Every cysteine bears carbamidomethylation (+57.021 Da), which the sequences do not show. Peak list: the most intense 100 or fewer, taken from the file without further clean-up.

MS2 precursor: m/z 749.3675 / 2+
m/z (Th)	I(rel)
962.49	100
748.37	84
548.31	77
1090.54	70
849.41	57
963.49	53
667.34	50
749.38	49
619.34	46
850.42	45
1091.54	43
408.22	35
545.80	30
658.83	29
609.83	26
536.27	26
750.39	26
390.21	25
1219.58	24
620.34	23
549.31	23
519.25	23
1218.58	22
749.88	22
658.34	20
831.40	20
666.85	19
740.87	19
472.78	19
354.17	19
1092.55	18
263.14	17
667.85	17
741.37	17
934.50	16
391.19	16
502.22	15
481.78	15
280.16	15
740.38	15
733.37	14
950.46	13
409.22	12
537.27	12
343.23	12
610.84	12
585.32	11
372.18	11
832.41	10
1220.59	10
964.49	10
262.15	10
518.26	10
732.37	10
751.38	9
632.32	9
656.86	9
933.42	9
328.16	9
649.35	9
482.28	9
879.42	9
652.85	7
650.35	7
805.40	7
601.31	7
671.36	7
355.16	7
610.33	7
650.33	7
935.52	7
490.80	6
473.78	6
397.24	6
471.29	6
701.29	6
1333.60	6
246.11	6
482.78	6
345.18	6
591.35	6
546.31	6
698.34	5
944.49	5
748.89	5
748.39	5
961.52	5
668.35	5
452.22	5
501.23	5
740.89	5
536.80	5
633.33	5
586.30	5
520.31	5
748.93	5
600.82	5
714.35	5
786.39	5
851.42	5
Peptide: RDYIAETLQQNF
Confidence in the match: 99%
Mods: none | Elemental formula: C66H100N18O22 | Theoretical neutral mass: 1496.7260 Da | Error: -3.7 ppm | Intensity explained: 53% | Protein's organism: Homo sapiens
Labelled peaks:
262.15 y(2)-H2O
263.14 y(2)-NH3
280.16 y(2)
390.21 y(3)-H2O
408.22 y(3)
409.22 y(3) isotope
481.78 b(8)++
518.26 y(4)-H2O
519.25 y(4)-NH3
536.27 y(4)
545.80 b(9)++
548.31 b(4)
549.31 b(4) isotope
591.35 a(5)
601.31 b(5)-H2O
609.83 b(10)++
619.34 b(5)
620.34 b(5) isotope
632.32 y(5)-NH3
649.35 y(5)
666.85 b(11)++
732.37 y(6)-H2O
733.37 y(6)-NH3
740.38 precursor-H2O++
831.40 b(7)-H2O
849.41 b(7)
879.42 y(7)
933.42 y(8)-NH3
934.50 a(8)
944.49 b(8)-H2O
950.46 y(8)
962.49 b(8)
963.49 b(8) isotope
1090.54 b(9)
1091.54 b(9) isotope
1218.58 b(10)

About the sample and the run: The sample was sourced from Homo sapiens. Conditions of this sample: material: neural retina; clinical group: healthy (no visual impairment). Digestion was done with chymotrypsin. The mass spectrometer used for acquisition was timsTOF Pro 2. Fragments were measured at unit resolution, so match them within 0.5 m/z.